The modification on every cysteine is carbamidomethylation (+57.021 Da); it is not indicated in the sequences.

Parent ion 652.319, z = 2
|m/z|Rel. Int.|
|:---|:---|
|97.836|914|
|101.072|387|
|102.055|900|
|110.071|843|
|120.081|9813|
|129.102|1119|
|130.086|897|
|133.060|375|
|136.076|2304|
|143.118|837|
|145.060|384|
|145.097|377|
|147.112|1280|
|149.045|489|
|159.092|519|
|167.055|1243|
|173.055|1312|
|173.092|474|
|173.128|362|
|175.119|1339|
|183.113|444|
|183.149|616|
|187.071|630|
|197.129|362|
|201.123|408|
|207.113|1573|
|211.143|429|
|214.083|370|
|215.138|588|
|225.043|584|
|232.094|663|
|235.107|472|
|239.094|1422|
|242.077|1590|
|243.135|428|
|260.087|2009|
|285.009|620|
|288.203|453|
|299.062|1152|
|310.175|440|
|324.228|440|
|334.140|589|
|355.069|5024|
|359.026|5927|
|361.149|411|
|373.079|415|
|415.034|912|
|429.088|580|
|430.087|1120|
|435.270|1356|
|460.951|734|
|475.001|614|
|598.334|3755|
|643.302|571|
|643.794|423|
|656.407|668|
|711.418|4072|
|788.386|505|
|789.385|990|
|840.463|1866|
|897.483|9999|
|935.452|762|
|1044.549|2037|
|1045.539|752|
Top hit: DGSFGEIYFIR [99%]
Chemical formula: C61H86N14O18 | Calculated monoisotopic mass: 1302.6245 Da | Intensity explained: 56% | Bonds covered: 9 of 10 | Source protein: Six-hairpin glycosidase (BKM63_19760, A0A1J7CKM2) | Residues: 197-207 | Residues whose order the peaks leave open: D1-G2
Marked peaks:
ion	m/z
y1	175.119
y2	288.203
y3	435.270
y4	598.334
y5	711.418
y6	840.463
y7	897.483
y8	1044.549
b2	173.055
b3	260.087
b3-18	242.077
a2	145.060
a3	232.094
GE internal	187.071
SF-28 internal	207.113
EI-28 internal	215.138
SF internal	235.107
EI internal	243.135
FGE internal	334.140
immonium E	102.055
immonium F	120.081
immonium Y	136.076

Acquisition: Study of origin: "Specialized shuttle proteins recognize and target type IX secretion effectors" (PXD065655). Sample organism: Flavobacterium johnsoniae. Sample details: strain: CJ1827 (streptomycin-resistant derivative of ATCC 17061); material: cell lysate; medium: Casitone Yeast Extract (CYE); extract: anti-GFP co-immunoprecipitation after DSSO cross-linking. Enzyme: trypsin. The experiment used Q Exactive Plus as its mass spectrometer. The peak lists were processed by MaxQuant, which moves fragments of known charge to their 1+ m/z.